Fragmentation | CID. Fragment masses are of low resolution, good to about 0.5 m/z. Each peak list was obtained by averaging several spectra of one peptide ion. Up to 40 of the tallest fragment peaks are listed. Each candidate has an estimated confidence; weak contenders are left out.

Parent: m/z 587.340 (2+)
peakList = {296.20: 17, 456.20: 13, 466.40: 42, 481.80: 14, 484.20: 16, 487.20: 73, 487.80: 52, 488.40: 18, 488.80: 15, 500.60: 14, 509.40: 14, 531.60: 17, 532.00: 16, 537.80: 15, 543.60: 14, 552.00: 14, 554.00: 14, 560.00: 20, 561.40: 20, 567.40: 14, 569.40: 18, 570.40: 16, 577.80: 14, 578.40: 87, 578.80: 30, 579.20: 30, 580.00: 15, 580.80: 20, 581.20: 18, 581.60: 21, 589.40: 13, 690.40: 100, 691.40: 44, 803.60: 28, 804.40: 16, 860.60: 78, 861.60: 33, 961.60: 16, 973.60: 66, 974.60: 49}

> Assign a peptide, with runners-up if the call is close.
  VTLGIEDLSVK, 99%

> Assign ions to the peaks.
{"690.40": "y6+", "578.40": "parent-H2O++", "860.60": "y8+", "487.20": "y9++", "973.60": "y9+", "974.60": "y9+ iso1", "691.40": "y6+ iso1", "466.40": "b5-H2O+", "861.60": "y8+ iso1", "803.60": "y7+", "561.40": "y5+", "296.20": "b3-H2O+", "484.20": "b5+", "804.40": "y7+ iso1", "537.80": "y10++"}

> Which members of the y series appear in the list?
y5, y6, y7, y8, y9 and y10.

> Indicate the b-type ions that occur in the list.
b5.

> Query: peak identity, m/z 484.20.
The signal at m/z 484.20 is annotated b5+: the first 5 residues (VTLGI), charge 1+.